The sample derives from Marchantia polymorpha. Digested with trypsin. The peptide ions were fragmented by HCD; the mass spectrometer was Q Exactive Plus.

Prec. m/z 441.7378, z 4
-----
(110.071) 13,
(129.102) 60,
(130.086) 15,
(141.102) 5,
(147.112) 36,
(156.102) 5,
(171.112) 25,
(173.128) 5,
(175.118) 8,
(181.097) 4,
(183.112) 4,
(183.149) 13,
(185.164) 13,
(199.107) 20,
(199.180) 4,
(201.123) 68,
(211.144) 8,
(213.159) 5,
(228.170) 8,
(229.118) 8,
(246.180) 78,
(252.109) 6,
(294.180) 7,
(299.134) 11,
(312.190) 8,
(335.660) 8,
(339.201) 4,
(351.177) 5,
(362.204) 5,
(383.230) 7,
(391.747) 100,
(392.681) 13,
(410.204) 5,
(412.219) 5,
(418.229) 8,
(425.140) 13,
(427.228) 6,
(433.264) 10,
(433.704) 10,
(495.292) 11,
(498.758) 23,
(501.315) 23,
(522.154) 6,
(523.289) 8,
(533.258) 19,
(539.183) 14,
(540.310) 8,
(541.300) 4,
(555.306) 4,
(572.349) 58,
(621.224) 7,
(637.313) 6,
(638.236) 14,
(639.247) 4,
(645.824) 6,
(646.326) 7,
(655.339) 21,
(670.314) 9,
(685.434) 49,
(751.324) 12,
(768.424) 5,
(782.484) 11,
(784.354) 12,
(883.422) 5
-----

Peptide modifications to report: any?
Yes. Modification(s): deamidation on N12.

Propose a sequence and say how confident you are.
1) DIKPSNLLVNHN[Deamidated]GDVK (confidence 99%)

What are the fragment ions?
110.07: H immonium | 129.10: y1-H2O | 130.09: y1-NH3 | 147.11: y1 | 201.12: a2 | 228.17: y2-H2O | 229.12: b2 | 246.18: y2 | 299.13: int PSN | 335.66: y6++ | 339.20: b3-H2O | 351.18: int VNH | 392.68: y7++ | 412.22: int PSNL | 418.23: y4 | 425.14: int HN[Deamidated]GD | 427.23: int KPSN | 433.70: y8-NH3++ | 498.76: y9++ | 523.29: b5-H2O | 533.26: y5 | 541.30: b5 | 655.34: b6 | 670.31: y6 | 768.42: b7 | 784.35: y7 | 883.42: y8

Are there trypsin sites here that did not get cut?
The peptide contains none.

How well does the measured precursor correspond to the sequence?
Calculated m/z 441.7376 implies an error of +0.4 ppm.

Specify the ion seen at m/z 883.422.
m/z 883.422 is assigned as y8, that is, the last 8 residues (VNHNGDVK), charge 1+.